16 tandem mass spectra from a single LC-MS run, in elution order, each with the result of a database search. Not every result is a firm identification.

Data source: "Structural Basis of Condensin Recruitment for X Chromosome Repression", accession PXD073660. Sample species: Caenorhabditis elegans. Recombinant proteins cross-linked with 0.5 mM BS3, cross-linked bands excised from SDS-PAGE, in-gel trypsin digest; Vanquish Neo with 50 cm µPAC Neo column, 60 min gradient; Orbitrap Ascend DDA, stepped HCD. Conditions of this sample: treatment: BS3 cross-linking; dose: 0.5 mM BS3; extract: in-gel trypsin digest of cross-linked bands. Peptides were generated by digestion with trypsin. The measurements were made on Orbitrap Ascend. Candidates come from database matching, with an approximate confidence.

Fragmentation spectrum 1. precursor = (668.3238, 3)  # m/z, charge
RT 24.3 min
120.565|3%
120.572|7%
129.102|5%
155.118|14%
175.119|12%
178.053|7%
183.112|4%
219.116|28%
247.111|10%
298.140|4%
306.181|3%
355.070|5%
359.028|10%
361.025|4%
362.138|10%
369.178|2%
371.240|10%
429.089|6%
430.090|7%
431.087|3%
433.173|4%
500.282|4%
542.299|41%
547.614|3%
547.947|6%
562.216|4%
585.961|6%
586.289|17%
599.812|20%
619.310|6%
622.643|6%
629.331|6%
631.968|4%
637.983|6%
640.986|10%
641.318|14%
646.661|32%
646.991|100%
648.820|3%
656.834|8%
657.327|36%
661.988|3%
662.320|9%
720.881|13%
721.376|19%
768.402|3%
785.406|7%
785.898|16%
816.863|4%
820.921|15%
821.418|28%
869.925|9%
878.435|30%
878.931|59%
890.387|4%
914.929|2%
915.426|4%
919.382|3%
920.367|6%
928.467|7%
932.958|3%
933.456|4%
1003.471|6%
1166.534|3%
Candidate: M[Oxidation]VDAEKN[Deamidated]DANIREEPVR [very strong]
Calculated mass: 2001.9426 Da; Protein's organism: Caenorhabditis elegans
Annotated peaks:
y1 175.12
b2-CH4SO 183.11
a2 219.12
b2 247.11
b3-CH4SO 298.14
b3 362.14
b4-CH4SO 369.18
y3 371.24
b4 433.17
y4 500.28
y9++ 542.30
y14+++ 547.95
b5 562.22
y15+++ 586.29
y10++ 599.81
y16+++ 619.31
y5 629.33
parent-CH4SO+++ 646.99
y11-NH3++ 648.82
y11++ 657.33
parent-H2O+++ 662.32
y12++ 721.38
y6-NH3 768.40
y13++ 785.90
b14++ 816.86
y14++ 821.42
y15-H2O++ 869.93
y15++ 878.93
b16++ 914.93
b16++ 13C 915.43
b8 920.37
y16++ 928.47

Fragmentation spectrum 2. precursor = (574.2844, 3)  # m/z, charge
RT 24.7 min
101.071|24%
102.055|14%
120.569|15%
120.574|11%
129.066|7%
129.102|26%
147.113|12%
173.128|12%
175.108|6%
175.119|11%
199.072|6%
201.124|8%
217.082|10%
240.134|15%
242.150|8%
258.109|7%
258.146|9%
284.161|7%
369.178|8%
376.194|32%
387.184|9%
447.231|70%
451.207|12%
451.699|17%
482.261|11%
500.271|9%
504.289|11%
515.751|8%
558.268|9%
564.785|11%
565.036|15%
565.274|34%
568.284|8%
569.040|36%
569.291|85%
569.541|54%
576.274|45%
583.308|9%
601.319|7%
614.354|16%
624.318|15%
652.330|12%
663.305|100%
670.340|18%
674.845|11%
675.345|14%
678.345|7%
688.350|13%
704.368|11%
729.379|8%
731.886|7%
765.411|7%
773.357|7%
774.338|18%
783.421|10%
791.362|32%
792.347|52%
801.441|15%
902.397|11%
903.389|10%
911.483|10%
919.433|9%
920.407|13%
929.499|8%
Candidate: EKELTSLQQ[Deamidated]SEASNR [strong]; alternatively EKELTSLQQSEASNR picked at isotope +1 [very weak]
Calculated mass: 1719.8275 Da; Protein's organism: Caenorhabditis elegans
Annotated peaks under the best match:
Imm-Q 101.07
a1 102.06
b2-H2O++ 120.57
SL-CO internal 173.13
y1 175.12
Q[Deamidated]S-H2O internal 199.07
SL internal 201.12
Q[Deamidated]S internal 217.08
b2-H2O 240.13
LQ internal 242.15
QQ[Deamidated] internal 258.11
b2 258.15
b3-H2O 369.18
y3 376.19
b3 387.18
y4 447.23
y8-H2O++ 451.70
b4-H2O 482.26
b4 500.27
y5-H2O 558.27
parent-H2O+++ 568.28
y5 576.27
b5-H2O 583.31
b5 601.32
y6 663.31
b6-H2O 670.34
b6 688.35
y7-H2O 774.34
b7-H2O 783.42
y7 792.35
b7 801.44
y8-H2O 902.40
y8-NH3 903.39
b8-H2O 911.48
y8 920.41
b8 929.50

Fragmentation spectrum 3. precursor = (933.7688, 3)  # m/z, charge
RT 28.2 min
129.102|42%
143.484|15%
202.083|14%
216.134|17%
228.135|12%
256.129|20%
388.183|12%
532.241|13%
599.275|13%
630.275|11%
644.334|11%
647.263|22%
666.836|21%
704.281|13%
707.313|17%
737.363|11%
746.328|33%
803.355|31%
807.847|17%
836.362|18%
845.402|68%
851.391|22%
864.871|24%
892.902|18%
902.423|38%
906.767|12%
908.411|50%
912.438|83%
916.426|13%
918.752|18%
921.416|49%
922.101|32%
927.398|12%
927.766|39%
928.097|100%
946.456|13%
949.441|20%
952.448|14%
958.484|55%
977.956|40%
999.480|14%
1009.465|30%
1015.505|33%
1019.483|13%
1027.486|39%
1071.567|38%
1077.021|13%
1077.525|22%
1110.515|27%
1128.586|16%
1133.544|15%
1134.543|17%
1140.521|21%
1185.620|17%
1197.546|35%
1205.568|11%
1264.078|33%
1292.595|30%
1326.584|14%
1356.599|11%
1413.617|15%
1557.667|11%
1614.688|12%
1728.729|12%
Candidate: SKDSNDVVILNSNSESTTGEENK[Carbamidomethyl]M[Oxidation]K [weak]; alternatively SKDSNDVVILNSNSESTTGE[Carbamidomethyl]ENKM[Oxidation]K [very weak]; alternatively SKDSNDVVILNSNSESTTGEE[Carbamidomethyl]NKM[Oxidation]K [very weak]
Annotated peaks under the best match:
y1-H2O 129.10
SN internal 202.08
b2 216.13
LN internal 228.14
b5 532.24
y10++ 599.28
b6 647.26
y12++ 707.31
b14++ 737.36
b7 746.33
y14++ 807.85
b8 845.40
y6 851.39
y15++ 864.87
y7 908.41
parent-CH4SO+++ 912.44
y16++ 921.42
parent-H2O+++ 927.77
parent-NH3+++ 928.10
b18++ 946.46
b9 958.48
y17++ 977.96
y8 1009.47
y18++ 1027.49
b10 1071.57
y19++ 1077.02
y19++ 13C 1077.53
y9 1110.52
y10-CH4SO 1133.54
y20++ 1134.54
b11 1185.62
y10 1197.55
y23++ 1292.60
y11 1326.58
y12 1413.62
y14 1614.69
y15 1728.73

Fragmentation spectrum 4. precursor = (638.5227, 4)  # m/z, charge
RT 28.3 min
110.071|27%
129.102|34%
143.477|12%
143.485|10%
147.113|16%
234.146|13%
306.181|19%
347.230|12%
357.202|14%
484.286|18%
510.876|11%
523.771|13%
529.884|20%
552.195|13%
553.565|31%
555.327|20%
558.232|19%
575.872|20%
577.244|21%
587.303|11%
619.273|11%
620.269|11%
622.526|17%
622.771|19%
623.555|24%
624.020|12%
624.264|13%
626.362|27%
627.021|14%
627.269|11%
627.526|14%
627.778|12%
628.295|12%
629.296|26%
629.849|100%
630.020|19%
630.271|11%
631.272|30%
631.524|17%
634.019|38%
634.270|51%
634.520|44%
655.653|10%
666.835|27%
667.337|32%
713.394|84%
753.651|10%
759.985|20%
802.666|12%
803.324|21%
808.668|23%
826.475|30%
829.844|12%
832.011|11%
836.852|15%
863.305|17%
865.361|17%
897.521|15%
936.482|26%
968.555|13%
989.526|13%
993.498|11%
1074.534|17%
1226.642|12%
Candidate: KM[Oxidation]EESRDDQHEEAALSAAHLSK with an iron(III) ion in place of three protons (+52.911 Da) (unlocalised) [strong]
Protein's organism: Caenorhabditis elegans
Annotated peaks:
Imm-H 110.07
y1-H2O 129.10
y1 147.11
y2 234.15
y3 347.23
y7++ 357.20
y4 484.29
b13+++ 552.20
y5 555.33
b14+++ 575.87
parent-CH4SO++++ 622.53
parent-CH4SO++++ 13C 622.77
y6 626.36
parent-H2O++++ 634.02
parent-NH3++++ 634.27
parent-NH3++++ 13C 634.52
y7 713.39
y8 826.48
b14++ 863.31
y9 897.52
y10 968.56
y12 1226.64

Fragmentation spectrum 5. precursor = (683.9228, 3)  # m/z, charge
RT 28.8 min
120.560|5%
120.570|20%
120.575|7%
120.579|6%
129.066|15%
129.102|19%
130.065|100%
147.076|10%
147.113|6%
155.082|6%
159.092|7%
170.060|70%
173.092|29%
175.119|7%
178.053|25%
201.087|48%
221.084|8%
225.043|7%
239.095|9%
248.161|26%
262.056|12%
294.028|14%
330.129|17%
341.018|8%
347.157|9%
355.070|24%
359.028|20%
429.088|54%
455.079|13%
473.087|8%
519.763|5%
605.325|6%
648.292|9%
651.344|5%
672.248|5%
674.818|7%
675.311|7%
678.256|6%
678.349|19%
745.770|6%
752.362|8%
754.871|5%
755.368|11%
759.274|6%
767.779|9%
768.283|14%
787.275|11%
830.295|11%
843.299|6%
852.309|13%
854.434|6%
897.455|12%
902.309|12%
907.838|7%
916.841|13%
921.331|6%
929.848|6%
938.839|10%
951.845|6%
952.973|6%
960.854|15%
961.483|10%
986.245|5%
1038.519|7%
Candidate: AEEWGEDDEAIM[Oxidation]KNDTK and an iron(III) ion in place of three protons (+52.911 Da), position not fixed by the fragments [strong]
Protein's organism: Caenorhabditis elegans
Annotated peaks:
y1-H2O 129.10
y1 147.11
Imm-W 159.09
a2 173.09
b2 201.09
y2 248.16
b3 330.13
y5 605.33
y11++ 648.29
y6 752.36
y13-NH3++ 759.27
y13++ 767.78
y13++ 13C 768.28
b13++ 787.28
y14-NH3++ 852.31

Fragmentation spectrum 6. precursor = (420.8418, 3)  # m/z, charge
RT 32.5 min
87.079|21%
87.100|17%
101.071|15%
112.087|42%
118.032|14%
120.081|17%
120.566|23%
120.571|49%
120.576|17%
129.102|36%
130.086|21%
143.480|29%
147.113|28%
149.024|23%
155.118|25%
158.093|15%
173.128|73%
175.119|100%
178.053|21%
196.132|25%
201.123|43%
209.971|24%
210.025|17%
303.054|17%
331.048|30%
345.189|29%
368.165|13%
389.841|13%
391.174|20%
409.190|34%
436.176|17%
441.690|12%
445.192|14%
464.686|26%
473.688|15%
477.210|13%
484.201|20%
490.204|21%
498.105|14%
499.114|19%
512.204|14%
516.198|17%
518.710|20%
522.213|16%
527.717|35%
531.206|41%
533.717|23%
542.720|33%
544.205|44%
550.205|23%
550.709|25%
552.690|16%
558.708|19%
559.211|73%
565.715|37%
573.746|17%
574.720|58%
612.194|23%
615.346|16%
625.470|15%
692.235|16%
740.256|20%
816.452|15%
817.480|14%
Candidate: no confident match

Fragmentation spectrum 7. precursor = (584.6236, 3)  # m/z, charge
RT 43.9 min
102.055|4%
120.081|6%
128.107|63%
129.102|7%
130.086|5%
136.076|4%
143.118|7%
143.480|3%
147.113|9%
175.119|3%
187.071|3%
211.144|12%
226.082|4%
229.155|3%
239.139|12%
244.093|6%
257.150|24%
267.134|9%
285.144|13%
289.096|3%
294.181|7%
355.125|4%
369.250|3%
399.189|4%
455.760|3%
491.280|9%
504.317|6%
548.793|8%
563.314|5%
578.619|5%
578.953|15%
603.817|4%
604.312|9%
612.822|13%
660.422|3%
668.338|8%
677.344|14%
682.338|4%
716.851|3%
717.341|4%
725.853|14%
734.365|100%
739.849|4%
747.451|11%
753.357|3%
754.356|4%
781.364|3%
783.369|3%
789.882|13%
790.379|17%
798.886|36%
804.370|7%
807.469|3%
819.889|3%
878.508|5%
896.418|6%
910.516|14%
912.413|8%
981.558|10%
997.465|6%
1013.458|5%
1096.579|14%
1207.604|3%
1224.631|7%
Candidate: [Acetyl]-LENEQDAYSRPLFK [moderate]
Annotated peaks:
Imm-E 102.06
Imm-F 120.08
a1 128.11
y1-H2O 129.10
y1-NH3 130.09
Imm-Y 136.08
y1 147.11
DA internal 187.07
PL internal 211.14
EN-H2O internal 226.08
EN internal 244.09
a2 257.15
b2-H2O 267.13
b2 285.14
y2 294.18
b3 399.19
y7++ 455.76
y8++ 491.28
y4 504.32
y9++ 548.79
parent-H2O+++ 578.62
parent-NH3+++ 578.95
y10-H2O++ 603.82
y10-NH3++ 604.31
y10++ 612.82
y5 660.42
y11-H2O++ 668.34
y11++ 677.34
y12-NH3++ 725.85
y12++ 734.37
y6 747.45
y13-H2O++ 789.88
y13-NH3++ 790.38
y13++ 798.89
y7 910.52
y8 981.56
y9 1096.58
y10-NH3 1207.60
y10 1224.63

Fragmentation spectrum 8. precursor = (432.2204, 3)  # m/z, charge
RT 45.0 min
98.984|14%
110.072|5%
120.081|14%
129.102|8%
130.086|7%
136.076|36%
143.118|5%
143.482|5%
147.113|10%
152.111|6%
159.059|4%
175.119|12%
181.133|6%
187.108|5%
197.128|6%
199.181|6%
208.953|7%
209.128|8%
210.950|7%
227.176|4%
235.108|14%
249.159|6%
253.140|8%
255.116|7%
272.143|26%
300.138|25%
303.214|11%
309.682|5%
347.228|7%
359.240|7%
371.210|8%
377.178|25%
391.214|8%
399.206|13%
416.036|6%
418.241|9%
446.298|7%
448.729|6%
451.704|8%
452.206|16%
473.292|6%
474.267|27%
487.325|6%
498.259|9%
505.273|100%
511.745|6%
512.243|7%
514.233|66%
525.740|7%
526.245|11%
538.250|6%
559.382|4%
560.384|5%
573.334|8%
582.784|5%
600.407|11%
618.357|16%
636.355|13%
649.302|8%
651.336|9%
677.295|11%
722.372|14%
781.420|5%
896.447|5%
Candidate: [Delta:H(2)C(2)]-C[Carbamidomethyl]LVDYISDRK [strong]
Calculated mass: 1293.6387 Da; Protein's organism: Caenorhabditis elegans
Annotated peaks:
y1-H2O 129.10
y1-NH3 130.09
Imm-Y 136.08
y1 147.11
y2++ 152.11
a1 159.06
y4++ 253.14
a2 272.14
b2 300.14
y2 303.21
y5++ 309.68
a3 371.21
y6++ 391.21
b3 399.21
y3 418.24
y7++ 448.73
y8++ 498.26
y4 505.27
b4 514.23
y5 618.36
a5 649.30
b5 677.30
y6 781.42
y7 896.45

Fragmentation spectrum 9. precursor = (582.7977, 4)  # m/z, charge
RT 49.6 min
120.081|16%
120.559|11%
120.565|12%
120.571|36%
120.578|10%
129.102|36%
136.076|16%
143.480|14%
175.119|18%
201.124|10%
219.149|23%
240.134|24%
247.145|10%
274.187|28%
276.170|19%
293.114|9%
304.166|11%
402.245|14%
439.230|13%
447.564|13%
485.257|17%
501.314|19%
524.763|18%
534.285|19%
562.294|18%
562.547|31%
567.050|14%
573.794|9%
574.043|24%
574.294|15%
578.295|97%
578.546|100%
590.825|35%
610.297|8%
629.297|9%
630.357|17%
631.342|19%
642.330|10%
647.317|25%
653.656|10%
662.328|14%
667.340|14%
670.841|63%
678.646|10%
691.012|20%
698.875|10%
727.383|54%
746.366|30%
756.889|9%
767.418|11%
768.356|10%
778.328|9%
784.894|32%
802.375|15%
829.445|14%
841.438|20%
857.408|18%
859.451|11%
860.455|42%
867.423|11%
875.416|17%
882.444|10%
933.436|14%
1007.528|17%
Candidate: EKIEM[Oxidation]LDLC[Carbamidomethyl]LK[Carbamidomethyl]DHEVNIR [strong]
Calculated mass: 2327.1614 Da; Protein's organism: Caenorhabditis elegans
Annotated peaks:
b2-H2O++ 120.57
y1 175.12
b2-H2O 240.13
y3 402.25
y10+++ 447.56
y11+++ 485.26
y4 501.31
y8++ 534.29
parent-H2O++++ 578.30
parent-NH3++++ 578.55
y9++ 590.83
b5-H2O 629.30
y5 630.36
y10-NH3++ 662.33
y10++ 670.84
y16+++ 691.01
y11++ 727.38
y6 767.42
y12++ 784.89
y13++ 841.44
b7-H2O 857.41
b7 875.42
y7 882.44

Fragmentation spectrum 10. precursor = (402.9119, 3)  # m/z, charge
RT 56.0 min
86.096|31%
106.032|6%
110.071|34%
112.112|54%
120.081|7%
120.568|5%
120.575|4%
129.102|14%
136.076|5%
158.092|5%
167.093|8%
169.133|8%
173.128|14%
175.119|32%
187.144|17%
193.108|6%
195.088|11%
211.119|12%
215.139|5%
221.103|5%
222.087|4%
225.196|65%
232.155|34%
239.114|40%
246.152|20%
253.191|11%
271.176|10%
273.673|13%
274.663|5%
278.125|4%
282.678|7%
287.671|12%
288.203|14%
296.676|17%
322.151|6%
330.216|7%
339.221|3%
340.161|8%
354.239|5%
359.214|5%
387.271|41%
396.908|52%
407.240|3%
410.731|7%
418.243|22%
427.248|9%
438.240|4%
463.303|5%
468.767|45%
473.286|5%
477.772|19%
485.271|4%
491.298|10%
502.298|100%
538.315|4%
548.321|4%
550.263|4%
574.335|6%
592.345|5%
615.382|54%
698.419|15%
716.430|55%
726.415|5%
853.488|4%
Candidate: [Delta:H(2)C(2)]-LITHTLDVIR [strong]
Calculated mass: 1205.7132 Da; Protein's organism: Caenorhabditis elegans
Annotated peaks:
Imm-L/I 86.10
Imm-H 110.07
a1 112.11
y1-NH3 158.09
y1 175.12
IT-CO internal 187.14
TH-CO internal 211.12
IT internal 215.14
TH-H2O internal 221.10
a2 225.20
TH internal 239.11
b4++ 246.15
b2 253.19
y2-NH3 271.18
b5-H2O++ 287.67
y2 288.20
b5++ 296.68
THT-H2O internal 322.15
THT internal 340.16
b3 354.24
y3 387.27
parent-H2O+++ 396.91
b7++ 410.73
y7-H2O++ 418.24
y7++ 427.25
a4 463.30
y8-H2O++ 468.77
b4-H2O 473.29
y8++ 477.77
y4-NH3 485.27
b4 491.30
y4 502.30
b5-H2O 574.34
b5 592.35
y5 615.38
y6-H2O 698.42
y6 716.43
y7 853.49

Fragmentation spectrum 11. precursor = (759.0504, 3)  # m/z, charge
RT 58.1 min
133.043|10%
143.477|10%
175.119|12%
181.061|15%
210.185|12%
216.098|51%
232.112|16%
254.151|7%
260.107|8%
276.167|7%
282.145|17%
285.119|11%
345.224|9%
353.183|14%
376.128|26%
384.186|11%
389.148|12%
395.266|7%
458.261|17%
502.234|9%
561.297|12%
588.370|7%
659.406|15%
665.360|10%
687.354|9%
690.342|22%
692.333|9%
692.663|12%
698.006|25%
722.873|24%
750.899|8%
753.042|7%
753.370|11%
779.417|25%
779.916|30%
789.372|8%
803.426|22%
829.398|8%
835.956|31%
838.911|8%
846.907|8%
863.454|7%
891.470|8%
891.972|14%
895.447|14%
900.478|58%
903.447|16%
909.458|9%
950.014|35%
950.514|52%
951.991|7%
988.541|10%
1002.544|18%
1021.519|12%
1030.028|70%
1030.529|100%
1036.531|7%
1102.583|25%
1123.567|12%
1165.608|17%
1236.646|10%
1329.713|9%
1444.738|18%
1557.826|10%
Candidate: SQC[Carbamidomethyl]VELIDNINK[Carboxymethyl]IESEGLR [very weak]
Annotated peaks:
Imm-C(cam) 133.04
y1 175.12
b2 216.10
y3 345.22
b3 376.13
C[Carbamidomethyl]VE internal 389.15
C[Carbamidomethyl]VEL internal 502.23
y5 561.30
y6 690.34
parent-H2O+++ 753.04
parent-NH3+++ 753.37
y7 803.43
y15-H2O++ 891.97
y17-H2O++ 1021.52
y17++ 1030.53

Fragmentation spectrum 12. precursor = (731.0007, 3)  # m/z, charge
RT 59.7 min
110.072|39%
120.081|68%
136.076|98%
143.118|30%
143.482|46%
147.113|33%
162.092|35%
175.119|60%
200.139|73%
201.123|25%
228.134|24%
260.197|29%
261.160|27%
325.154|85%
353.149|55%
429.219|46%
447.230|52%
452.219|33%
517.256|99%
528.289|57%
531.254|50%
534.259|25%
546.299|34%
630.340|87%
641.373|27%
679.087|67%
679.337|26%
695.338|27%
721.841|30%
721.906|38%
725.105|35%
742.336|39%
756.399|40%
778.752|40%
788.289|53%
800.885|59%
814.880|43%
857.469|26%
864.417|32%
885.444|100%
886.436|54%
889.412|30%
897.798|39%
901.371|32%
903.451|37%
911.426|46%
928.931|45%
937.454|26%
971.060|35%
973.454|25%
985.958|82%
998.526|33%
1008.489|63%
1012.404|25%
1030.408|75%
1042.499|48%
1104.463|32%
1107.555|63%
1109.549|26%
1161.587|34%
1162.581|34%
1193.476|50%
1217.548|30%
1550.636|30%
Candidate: none found

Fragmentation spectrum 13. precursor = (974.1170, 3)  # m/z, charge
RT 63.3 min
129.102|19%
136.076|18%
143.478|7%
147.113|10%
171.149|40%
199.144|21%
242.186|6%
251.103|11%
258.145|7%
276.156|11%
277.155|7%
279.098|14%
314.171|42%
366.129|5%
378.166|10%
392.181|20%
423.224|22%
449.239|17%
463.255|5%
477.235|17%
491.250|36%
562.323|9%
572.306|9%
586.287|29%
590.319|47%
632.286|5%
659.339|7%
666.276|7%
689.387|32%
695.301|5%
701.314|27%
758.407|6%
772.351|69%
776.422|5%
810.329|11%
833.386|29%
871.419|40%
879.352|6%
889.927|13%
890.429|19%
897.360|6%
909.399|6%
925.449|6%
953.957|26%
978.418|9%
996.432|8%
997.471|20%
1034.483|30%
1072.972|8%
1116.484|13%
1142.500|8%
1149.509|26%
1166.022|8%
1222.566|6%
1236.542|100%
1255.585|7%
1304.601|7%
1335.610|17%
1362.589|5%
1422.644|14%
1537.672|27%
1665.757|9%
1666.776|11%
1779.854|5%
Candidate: VVDYLVSC[Trioxidation]SGALKDSVSDYVADYFEK [strong]
Calculated mass: 2919.3372 Da; Protein's organism: Caenorhabditis elegans
Annotated peaks:
y1-H2O 129.10
Imm-Y 136.08
y1 147.11
a2 171.15
b2 199.14
LK internal 242.19
DY-CO internal 251.10
y2-H2O 258.15
y2 276.16
YL internal 277.16
DY internal 279.10
b3 314.17
SDY internal 366.13
y6-NH3++ 378.17
DYL internal 392.18
y3 423.22
a4 449.24
YLVS internal 463.26
b4 477.24
VDYL internal 491.25
a5 562.32
b5-H2O 572.31
y4 586.29
b5 590.32
b6 689.39
y5 701.31
b7-H2O 758.41
y6 772.35
b7 776.42
y14++ 833.39
y7 871.42
y15++ 889.93
y15++ 13C 890.43
b8-H2O 909.40
y16++ 925.45
y17++ 953.96
b9-H2O 996.43
y18++ 997.47
y8 1034.48
y19++ 1072.97
y20++ 1116.48
b11 1142.50
y9 1149.51
y21++ 1166.02
y22++ 1222.57
y10 1236.54
b12 1255.59
y11 1335.61
y12 1422.64
y13 1537.67
y14 1665.76

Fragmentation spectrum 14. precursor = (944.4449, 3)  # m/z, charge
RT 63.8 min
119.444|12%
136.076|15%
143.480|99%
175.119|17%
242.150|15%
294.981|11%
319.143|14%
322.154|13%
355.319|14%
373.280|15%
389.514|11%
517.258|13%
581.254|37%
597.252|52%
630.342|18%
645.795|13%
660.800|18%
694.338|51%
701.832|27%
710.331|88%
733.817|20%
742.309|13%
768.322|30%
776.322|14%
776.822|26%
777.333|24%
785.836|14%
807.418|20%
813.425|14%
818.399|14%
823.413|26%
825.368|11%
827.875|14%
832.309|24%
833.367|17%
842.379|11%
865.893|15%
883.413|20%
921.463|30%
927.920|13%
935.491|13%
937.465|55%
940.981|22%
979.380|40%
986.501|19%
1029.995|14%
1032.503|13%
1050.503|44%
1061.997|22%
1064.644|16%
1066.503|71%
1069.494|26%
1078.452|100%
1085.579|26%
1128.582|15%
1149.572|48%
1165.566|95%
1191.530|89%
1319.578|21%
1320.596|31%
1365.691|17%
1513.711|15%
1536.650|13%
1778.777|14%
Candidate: ADYEDHTFVLQM[Oxidation]SIVENIIC[Carbamidomethyl]VM[Dioxidation]R [strong]
Calculated mass: 2830.2976 Da; Protein's organism: Caenorhabditis elegans
Annotated peaks:
Imm-Y 136.08
y1 175.12
LQ internal 242.15
y4 597.25
y5 710.33
b12++ 733.82
b13-H2O++ 768.32
b13++ 777.33
y6 823.41
b14-NH3++ 825.37
b7 832.31
b15++ 883.41
y7 937.47
b8 979.38
y8 1066.50
b9 1078.45
y9 1165.57
b10 1191.53
b11 1319.58
b22-NH3++ 1320.60
y11 1365.69
b13-NH3 1536.65

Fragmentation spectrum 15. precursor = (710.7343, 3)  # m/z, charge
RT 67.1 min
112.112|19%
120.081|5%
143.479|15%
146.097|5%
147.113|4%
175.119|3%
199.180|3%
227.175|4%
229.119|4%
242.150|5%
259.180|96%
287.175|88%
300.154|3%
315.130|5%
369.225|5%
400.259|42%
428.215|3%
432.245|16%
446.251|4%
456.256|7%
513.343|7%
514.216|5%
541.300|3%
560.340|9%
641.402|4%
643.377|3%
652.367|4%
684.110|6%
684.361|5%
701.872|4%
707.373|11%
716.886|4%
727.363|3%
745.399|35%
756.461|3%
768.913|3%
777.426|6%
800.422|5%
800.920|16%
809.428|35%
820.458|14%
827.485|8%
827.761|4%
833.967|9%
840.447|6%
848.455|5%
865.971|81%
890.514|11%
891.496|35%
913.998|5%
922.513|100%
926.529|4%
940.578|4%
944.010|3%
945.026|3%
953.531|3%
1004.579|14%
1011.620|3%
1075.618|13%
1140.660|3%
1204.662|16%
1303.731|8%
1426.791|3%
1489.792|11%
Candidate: [Delta:H(2)C(2)]-FLILQGEVEAIALM[Oxidation]KPTSK [moderate]
Annotated peaks:
Imm-F 120.08
a1 146.10
y1 147.11
LI-CO internal 199.18
LI internal 227.18
EV internal 229.12
LQ internal 242.15
a2 259.18
b2 287.18
VEA internal 300.15
QGE internal 315.13
b3 400.26
LQGE internal 428.22
y4 432.25
y8++ 446.25
b4 513.34
y5 560.34
b5 641.40
y6-CH4SO 643.38
y12++ 652.37
y6 707.37
y13++ 716.89
y14++ 745.40
y7-CH4SO 756.46
y15-CH4SO++ 777.43
y15-H2O++ 800.42
y15-NH3++ 800.92
y15++ 809.43
y7 820.46
y16-CH4SO++ 833.97
y16++ 865.97
y17-CH4SO++ 890.51
y8 891.50
y17-NH3++ 914.00
y17++ 922.51
b8 926.53
y9-CH4SO 940.58
y9 1004.58
y10-CH4SO 1011.62
y10 1075.62
y11-CH4SO 1140.66
y11 1204.66
y12 1303.73
y14 1489.79

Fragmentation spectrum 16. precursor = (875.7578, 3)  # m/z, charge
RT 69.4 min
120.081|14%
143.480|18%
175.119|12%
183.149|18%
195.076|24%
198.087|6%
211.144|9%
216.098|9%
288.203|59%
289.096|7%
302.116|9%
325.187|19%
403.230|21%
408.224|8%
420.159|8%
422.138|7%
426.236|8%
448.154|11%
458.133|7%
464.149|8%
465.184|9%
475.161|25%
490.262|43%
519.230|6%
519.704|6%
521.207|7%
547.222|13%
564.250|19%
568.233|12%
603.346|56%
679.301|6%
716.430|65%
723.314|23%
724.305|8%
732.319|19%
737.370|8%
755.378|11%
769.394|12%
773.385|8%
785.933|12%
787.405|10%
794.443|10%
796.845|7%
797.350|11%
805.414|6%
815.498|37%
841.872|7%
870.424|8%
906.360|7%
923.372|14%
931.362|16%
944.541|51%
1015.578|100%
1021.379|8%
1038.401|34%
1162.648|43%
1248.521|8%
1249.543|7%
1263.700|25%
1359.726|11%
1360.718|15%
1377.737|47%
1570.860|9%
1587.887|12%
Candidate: [Acetyl]-QMYVC[Carbamidomethyl]QADPINTFAEVLISDLR [weak]
Annotated peaks:
Imm-F 120.08
y1 175.12
PI-CO internal 183.15
NT-H2O internal 198.09
PI internal 211.14
NT internal 216.10
y2 288.20
C[Carbamidomethyl]Q internal 289.10
b2 302.12
PIN internal 325.19
y3 403.23
PINT internal 426.24
b3-NH3 448.15
b3 465.18
C[Carbamidomethyl]QAD internal 475.16
y4 490.26
b4-NH3 547.22
b4 564.25
y5 603.35
y6 716.43
y14-NH3++ 785.93
y14++ 794.44
y7 815.50
b7 923.37
y8 944.54
y9 1015.58
b8-NH3 1021.38
b8 1038.40
y10 1162.65
y11 1263.70
y12-H2O 1359.73
y12-NH3 1360.72
y12 1377.74
y14-NH3 1570.86
y14 1587.89